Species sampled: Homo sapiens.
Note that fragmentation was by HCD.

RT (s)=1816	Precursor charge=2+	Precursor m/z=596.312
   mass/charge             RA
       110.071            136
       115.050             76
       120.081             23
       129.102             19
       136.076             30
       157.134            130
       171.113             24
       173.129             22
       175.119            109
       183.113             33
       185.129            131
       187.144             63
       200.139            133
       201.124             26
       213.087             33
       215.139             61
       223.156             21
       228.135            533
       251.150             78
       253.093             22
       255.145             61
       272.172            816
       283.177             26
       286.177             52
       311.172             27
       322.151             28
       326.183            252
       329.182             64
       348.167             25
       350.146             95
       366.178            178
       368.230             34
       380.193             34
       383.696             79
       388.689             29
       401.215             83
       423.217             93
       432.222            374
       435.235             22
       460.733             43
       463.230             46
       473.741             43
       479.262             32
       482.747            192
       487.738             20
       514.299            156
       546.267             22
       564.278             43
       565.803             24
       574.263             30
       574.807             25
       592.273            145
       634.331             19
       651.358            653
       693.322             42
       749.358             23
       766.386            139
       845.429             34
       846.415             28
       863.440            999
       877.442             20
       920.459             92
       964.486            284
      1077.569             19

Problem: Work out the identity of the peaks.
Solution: 175.119: y1, 272.172: y2, 401.215: y3, 514.299: y4, 651.358: y5, 326.183: y5²⁺, 766.386: y6, 383.696: y6²⁺, 863.440: y7, 432.222: y7²⁺, 964.486: y8, 482.747: y8²⁺, 1077.569: y9, 115.050: b1, 228.135: b2, 329.182: b3, 255.145: y2-NH3, 634.331: y5-NH3, 749.358: y6-NH3, 845.429: y7-H2O, 846.415: y7-NH3, 423.217: y7-H2O²⁺, 473.741: y8-H2O²⁺, 311.172: b3-H2O, 200.139: a2, 187.144: IT-CO internal, 213.087: PD internal, 215.139: IT internal, 223.156: HL-CO internal, 251.150: HL internal, 253.093: DH internal, 350.146: PDH internal, 366.178: DHL internal, 380.193: HLE internal, 463.230: PDHL internal, 592.273: PDHLE internal, 110.071: immonium H

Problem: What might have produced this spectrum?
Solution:
* (carb)-AITPDHLEPR (prob. 99%)